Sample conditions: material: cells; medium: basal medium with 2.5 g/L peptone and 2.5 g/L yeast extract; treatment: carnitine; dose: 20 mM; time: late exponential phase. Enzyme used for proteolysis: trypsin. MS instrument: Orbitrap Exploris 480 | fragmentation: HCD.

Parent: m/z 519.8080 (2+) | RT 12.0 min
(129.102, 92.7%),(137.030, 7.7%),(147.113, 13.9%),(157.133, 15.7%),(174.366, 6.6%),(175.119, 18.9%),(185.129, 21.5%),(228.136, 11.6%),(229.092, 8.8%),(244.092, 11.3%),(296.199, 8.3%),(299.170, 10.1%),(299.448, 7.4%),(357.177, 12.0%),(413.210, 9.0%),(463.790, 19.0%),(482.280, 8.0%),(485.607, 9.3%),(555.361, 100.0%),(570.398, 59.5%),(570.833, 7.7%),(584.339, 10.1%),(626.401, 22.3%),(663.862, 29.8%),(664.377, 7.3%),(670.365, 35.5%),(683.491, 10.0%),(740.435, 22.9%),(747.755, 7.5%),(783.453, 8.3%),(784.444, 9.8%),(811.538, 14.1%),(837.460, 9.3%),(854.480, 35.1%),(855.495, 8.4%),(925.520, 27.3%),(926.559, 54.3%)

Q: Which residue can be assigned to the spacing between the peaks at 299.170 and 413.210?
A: Observed difference: 114.040. Matching residue: asparagine (N). Residue mass: 114.043.

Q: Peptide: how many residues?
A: Residue count: 10.

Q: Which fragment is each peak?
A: 555.361: y5, 854.480: y8, 925.520: y9, 740.435: y7, 626.401: y6, 185.129: b2, 175.119: y1, 157.133: a2, 299.170: b3, 837.460: y8-NH3, 413.210: b4

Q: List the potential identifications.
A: IANNAPIAVR (99%)